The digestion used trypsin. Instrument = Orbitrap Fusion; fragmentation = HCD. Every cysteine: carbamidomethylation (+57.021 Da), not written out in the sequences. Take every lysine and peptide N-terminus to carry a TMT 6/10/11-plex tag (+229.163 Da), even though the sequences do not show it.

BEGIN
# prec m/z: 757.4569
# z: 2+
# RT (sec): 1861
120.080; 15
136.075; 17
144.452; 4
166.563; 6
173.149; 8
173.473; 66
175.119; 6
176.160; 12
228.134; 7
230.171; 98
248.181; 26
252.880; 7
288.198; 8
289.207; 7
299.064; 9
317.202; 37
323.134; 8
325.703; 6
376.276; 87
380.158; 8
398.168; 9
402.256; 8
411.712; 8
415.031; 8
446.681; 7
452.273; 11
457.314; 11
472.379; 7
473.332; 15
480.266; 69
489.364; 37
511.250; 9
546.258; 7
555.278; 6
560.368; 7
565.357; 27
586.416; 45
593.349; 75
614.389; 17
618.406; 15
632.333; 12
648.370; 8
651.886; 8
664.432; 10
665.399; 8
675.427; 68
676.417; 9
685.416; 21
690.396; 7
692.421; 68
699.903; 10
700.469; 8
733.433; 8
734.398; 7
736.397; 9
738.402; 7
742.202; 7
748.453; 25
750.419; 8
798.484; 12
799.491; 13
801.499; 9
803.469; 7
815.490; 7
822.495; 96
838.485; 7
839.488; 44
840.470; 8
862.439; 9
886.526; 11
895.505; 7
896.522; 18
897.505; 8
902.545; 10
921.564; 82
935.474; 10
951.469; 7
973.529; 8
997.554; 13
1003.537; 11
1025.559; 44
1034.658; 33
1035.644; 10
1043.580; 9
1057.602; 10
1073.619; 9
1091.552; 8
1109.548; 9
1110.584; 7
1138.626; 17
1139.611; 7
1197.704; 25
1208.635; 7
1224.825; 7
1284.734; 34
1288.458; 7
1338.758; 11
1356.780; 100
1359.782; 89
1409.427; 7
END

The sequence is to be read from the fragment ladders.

The neutral mass calculated from the precursor m/z 757.4569 and charge 2+ is 1512.899 Da.

y ladder from the C-terminus, baseline water + proton = 19.018:
y1 376.276: +357.258 = K(+229.16)
y2 489.364: +113.088 = L/I
y3 618.406: +129.042 = E
y4 675.427: +57.021 = G
y5 822.495: +147.068 = F
y6 921.564: +99.069 = V
y7 1034.658: +113.094 = L/I
y8 1197.704: +163.046 = Y
Last y ion to MH+: 316.20 = S with the terminal +229.16

b series, read from the N-terminus, beginning at a proton (1.007):
b1 317.202: +316.195 = S with the terminal +229.16
b2 480.266: +163.064 = Y
b3 593.349: +113.083 = L/I
b4 692.421: +99.072 = V
b5 839.488: +147.067 = F
b6 896.522: +57.034 = G
b7 1025.559: +129.037 = E
b8 1138.626: +113.067 = L/I
From the last b ion to the whole peptide (MH+ - H2O): 357.27 = K(+229.16)

It matches SYIVFGELK, which is 1512.896 Da by calculation. Telling L from I takes more than these masses.

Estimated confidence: 99%
Fragment annotation: 120.080 = imm F | 136.075 = imm Y | 230.171 = intact tag | 289.207 = a(1) | 317.202 = b(1) | 376.276 = y(1) | 452.273 = a(2) | 480.266 = b(2) | 489.364 = y(2) | 565.357 = a(3) | 593.349 = b(3) | 618.406 = y(3) | 675.427 = y(4) | 692.421 = b(4) | 748.453 = precursor-H2O²⁺ | 822.495 = y(5) | 839.488 = b(5) | 896.522 = b(6) | 921.564 = y(6) | 997.554 = a(7) | 1025.559 = b(7) | 1034.658 = y(7) | 1138.626 = b(8) | 1197.704 = y(8)